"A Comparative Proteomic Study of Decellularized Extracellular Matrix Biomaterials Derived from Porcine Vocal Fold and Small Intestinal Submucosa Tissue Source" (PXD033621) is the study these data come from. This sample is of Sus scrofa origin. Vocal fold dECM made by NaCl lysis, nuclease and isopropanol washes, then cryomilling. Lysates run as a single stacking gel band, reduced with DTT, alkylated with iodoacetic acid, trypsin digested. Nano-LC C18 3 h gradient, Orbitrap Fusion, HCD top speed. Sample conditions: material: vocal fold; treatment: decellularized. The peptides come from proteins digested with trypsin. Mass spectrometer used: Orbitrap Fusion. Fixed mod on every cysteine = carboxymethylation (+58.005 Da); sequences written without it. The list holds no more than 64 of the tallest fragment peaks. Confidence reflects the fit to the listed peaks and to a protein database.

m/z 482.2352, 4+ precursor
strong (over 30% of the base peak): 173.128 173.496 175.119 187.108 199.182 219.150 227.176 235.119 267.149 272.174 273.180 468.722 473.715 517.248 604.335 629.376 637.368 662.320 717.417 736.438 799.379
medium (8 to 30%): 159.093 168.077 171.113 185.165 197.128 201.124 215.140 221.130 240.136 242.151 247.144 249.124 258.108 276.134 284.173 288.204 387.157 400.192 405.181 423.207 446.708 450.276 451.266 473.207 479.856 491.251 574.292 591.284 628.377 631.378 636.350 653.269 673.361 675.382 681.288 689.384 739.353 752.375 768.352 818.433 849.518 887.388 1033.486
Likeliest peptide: FFQEEVIPHHAEWEK
Confidence: 99%
Precursor error: +0.5 ppm; Share of listed intensity explained: 23%; Cleavages seen: 7 of 14; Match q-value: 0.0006; Neutral mass: 1924.912 Da; Order taken from the database: F1-Q3, V6-I7, E12-K15
Peak annotations: y6 at 799.379, y8(2+) at 517.248, y5 at 662.320, y7(2+) at 468.722, a2 at 267.149, W immonium at 159.093, b3 at 423.207, y6(2+) at 400.192, y8 at 1033.486, b5 at 681.288, y4 at 591.284, y12(2+) at 752.375, int(FQE) at 405.181